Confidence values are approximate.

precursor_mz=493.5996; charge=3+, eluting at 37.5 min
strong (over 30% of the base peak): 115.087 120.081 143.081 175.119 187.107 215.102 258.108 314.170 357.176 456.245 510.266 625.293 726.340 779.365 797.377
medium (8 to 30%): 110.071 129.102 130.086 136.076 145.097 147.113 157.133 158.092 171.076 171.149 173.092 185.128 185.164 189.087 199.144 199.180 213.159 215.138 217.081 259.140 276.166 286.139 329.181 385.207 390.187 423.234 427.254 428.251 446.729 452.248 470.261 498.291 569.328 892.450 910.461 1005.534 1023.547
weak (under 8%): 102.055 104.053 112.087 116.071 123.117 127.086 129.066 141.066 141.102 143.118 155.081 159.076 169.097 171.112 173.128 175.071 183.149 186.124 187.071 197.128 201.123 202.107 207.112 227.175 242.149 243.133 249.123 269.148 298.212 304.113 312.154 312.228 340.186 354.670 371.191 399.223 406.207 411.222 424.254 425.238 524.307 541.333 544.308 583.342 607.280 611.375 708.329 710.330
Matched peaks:
175.119,y_1 +R
276.166,y_2 +T
423.234,y_3 +F
510.266,y_4 +S
625.293,y_5 +D
726.340,y_6 +T
797.377,y_7 +A
910.461,y_8 +I
1023.547,y_9 +I
143.081,b_2 +AA
258.108,b_3 +D
357.176,b_4 +V
456.245,b_5 +V
569.328,b_6 +I
158.092,y_1-NH3
259.140,y_2-NH3
406.207,y_3-NH3
607.280,y_5-H2O
708.329,y_6-H2O
354.670,y_6-H2O++
779.365,y_7-H2O
390.187,y_7-H2O++
892.450,y_8-H2O
446.729,y_8-H2O++
1005.534,y_9-H2O
115.087,a_2
329.181,a_4
428.251,a_5
541.333,a_6
145.097,AT-CO internal
155.081,AT-H2O internal
157.133,IA-CO internal
159.076,AD-CO internal
171.149,VV-CO internal
173.092,AT internal
185.128,IA internal
185.164,VI-CO internal
187.071,AD internal
187.107,DV-CO internal
189.087,TD-CO internal
199.144,VV internal
199.180,II-CO internal
213.159,VI internal
215.102,DV internal
217.081,TD internal
227.175,II internal
249.123,FT internal
286.139,ADV internal
298.212,IIA internal
304.113,TDS internal
312.228,VVI internal
314.170,DVV internal
385.207,ADVV internal
427.254,DVVI internal
112.087,imm R-NH3
120.081,imm F
ID: AADVVIIATDSFTR 99%
Molecular formula: C65H107N17O22; Intensity explained: 82%; Backbone bonds with an ion: 12 of 13; Protein match: 2,4-diaminopentanoate:NAD(P)+ oxidoreductase (SAMN05660923_00499, A0A1H2SQ70); Species: Tepidimicrobium xylanilyticum; Precursor neutral mass: 1477.777 Da; Stretches of unproven order: none

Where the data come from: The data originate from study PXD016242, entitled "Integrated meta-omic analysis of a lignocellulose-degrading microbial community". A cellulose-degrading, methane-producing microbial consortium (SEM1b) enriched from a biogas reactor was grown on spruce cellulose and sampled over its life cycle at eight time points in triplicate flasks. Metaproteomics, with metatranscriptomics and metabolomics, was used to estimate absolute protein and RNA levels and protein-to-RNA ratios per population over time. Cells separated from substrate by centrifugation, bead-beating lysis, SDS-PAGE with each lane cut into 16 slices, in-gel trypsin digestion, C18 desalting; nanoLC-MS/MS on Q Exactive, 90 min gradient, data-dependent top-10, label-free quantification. The sample: organism: SEM1b microbial consortium (Ruminiclostridium thermocellum, Coprothermobacter proteolyticus, Methanothermobacter thermautotrophicus and others); material: cells from culture; medium: spruce cellulose medium; time: 13 h. Proteolysis was carried out with trypsin. Acquisition: HCD on Q Exactive.